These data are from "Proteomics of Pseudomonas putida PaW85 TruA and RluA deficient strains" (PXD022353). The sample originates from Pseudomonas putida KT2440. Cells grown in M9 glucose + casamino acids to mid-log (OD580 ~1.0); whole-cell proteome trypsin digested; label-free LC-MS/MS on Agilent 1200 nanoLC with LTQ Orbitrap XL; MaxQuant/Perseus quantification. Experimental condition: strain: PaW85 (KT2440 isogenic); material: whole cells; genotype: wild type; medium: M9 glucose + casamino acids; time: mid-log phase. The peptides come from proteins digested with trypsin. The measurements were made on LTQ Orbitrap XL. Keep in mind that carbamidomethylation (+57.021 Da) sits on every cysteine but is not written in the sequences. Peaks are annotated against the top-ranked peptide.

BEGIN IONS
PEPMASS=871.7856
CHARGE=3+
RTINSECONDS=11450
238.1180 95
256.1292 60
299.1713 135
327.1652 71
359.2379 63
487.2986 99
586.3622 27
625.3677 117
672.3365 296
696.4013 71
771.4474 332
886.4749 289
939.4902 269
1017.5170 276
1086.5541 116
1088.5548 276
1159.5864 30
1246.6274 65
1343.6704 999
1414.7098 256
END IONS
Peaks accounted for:
- 238.1180: int(APS-H2O)
- 256.1292: int(APS)
- 299.1713: b3
- 327.1652: int(APSA)
- 359.2379: y3
- 487.2986: y4
- 586.3622: y5
- 625.3677: b7
- 672.3365: y13 2+
- 696.4013: b8
- 771.4474: y7
- 886.4749: y8
- 939.4902: b11
- 1017.5170: y9
- 1086.5541: b12
- 1088.5548: y10
- 1159.5864: y11
- 1246.6274: y12
- 1343.6704: y13
- 1414.7098: y14
Match: QAVIAAAAGADFIAPSAAMDGQVQAIR, probability 99%
Modified residues: none; Formula: C113H185N33O36S; Precursor mass error: -1.2 ppm; Cleavages seen: 16 of 26; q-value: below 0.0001; Organism: Pseudomonas putida; Measured neutral mass: 2612.335 Da